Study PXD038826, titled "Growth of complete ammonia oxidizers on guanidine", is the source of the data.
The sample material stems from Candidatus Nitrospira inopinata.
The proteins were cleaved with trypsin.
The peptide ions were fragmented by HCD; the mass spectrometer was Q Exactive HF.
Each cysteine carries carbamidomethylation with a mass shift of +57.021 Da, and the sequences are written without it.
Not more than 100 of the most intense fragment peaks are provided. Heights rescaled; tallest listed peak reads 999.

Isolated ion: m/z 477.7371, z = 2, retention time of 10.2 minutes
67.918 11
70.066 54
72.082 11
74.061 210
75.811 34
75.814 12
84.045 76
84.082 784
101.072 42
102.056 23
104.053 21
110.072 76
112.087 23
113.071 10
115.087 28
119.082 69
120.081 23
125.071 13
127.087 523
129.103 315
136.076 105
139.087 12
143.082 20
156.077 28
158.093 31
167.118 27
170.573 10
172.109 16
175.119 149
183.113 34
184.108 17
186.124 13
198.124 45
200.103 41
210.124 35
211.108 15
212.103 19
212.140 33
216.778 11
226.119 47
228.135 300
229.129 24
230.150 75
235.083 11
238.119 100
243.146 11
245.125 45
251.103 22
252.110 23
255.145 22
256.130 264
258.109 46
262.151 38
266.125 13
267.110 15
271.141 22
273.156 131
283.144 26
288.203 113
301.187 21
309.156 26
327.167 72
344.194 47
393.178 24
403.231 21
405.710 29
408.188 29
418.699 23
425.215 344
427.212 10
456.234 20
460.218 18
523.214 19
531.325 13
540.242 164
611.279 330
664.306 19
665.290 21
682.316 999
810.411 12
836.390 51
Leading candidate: TK[Carbamyl]AADYSR, probability 80%; else [Carbamyl]-TKAADYSR, probability 10%
Positional isomers that this scan does not fully resolve.
From protein: Short chain amide porin (NITINOP_2921, A0A0S4KUZ2); Position in protein: 410-417
Annotated peaks under the best match:
74.061 → a1
112.087 → imm(R-NH3)
115.087 → internal AA-CO
136.076 → imm(Y)
143.082 → internal AA
158.093 → y1-NH3
175.119 → y1
243.146 → internal K[Carbamyl]A
245.125 → y2-NH3
251.103 → internal YS
255.145 → b2-H2O
256.130 → b2-NH3
258.109 → internal AAD
262.151 → y2
273.156 → b2
327.167 → b3-NH3
344.194 → b3
408.188 → y3-NH3
418.699 → y7-NH3++
425.215 → y3
427.212 → y7++
523.214 → y4-NH3
540.242 → y4
611.279 → y5
664.306 → y6-H2O
665.290 → y6-NH3
682.316 → y6
836.390 → y7-NH3